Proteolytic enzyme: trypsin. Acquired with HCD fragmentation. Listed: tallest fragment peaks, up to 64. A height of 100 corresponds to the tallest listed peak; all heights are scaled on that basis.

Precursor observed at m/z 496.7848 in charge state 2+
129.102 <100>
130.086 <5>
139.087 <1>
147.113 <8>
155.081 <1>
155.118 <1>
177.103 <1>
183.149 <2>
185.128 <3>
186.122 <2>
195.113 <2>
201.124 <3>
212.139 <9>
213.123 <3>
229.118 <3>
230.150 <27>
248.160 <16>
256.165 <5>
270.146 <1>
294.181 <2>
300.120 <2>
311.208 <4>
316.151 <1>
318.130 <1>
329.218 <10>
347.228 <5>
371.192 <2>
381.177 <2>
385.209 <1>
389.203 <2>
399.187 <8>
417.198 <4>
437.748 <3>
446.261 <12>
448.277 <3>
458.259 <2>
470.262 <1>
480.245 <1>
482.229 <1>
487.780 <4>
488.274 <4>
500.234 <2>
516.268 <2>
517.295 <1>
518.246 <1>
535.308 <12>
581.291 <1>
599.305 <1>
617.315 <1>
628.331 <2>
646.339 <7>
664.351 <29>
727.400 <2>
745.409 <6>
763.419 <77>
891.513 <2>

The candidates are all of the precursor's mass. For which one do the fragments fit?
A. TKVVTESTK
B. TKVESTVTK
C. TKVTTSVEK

B

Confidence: 99%
Peak identities: 129.10 = y1-18, 130.09 = y1-17, 147.11 = y1, 201.12 = internal-TV, 212.14 = b2-18, 213.12 = b2-17, 229.12 = internal-VE, 230.15 = b2, 248.16 = y2, 300.12 = internal-EST-18, 311.21 = b3-18, 316.15 = internal-VES, 318.13 = internal-EST, 329.22 = b3, 347.23 = y3, 389.20 = internal-STVT, 417.20 = internal-VEST, 437.75 = y8-17^2, 446.26 = y8^2, 448.28 = y4, 458.26 = b4, 487.78 = parent-18^2, 488.27 = parent-17^2, 517.30 = y5-18, 535.31 = y5, 628.33 = b6-18, 646.34 = b6, 664.35 = y6, 727.40 = b7-18, 745.41 = b7, 763.42 = y7, 891.51 = y8